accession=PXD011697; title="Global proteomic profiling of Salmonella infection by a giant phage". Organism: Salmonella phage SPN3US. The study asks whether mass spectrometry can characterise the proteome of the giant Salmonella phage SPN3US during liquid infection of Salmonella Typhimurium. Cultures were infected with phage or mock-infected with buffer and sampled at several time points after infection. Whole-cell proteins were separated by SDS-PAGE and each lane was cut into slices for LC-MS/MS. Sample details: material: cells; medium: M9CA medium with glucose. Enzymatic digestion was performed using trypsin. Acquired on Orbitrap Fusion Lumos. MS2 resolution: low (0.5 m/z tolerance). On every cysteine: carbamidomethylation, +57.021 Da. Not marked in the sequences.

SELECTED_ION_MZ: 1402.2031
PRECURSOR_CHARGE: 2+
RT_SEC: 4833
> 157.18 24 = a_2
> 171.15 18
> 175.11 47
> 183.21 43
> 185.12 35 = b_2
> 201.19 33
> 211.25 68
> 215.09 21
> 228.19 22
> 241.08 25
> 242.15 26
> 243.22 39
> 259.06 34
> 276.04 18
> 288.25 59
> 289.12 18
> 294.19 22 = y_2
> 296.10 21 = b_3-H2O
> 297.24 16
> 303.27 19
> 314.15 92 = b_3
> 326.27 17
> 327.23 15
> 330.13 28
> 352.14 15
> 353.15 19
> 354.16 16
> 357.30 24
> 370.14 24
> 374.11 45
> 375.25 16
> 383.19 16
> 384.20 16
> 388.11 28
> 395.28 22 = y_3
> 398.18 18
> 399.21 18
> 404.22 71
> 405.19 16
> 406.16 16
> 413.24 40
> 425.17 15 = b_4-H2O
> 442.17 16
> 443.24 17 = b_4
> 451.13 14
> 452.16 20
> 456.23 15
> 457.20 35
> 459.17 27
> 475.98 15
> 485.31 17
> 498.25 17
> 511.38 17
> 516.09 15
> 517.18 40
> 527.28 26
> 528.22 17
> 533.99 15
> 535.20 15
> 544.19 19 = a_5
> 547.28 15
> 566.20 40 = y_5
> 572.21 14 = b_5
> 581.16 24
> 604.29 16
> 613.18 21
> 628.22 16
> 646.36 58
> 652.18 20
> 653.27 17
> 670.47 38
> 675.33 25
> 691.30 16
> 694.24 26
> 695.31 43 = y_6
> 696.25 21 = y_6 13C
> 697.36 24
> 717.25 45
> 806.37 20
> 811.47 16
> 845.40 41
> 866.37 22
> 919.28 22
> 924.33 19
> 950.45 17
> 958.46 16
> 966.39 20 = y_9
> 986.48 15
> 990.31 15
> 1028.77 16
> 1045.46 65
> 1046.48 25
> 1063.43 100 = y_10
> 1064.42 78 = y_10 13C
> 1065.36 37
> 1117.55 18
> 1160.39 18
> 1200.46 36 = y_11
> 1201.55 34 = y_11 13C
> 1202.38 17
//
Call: IAEEEPIYTEAMIIHPTGLEGNTFK - 0.99
Mods: none
Molecular formula: C126H195N29O41S
Precursor mass error: +4.7 ppm
Cleavages seen: 11 of 24
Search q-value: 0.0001
From protein: Uncharacterized protein (SPN3US_0230, G5DEX3)
Residues: 148-172
Residues whose order the peaks leave open: I1-A2, P6-I14, T17-L19, G21-N22, F24-K25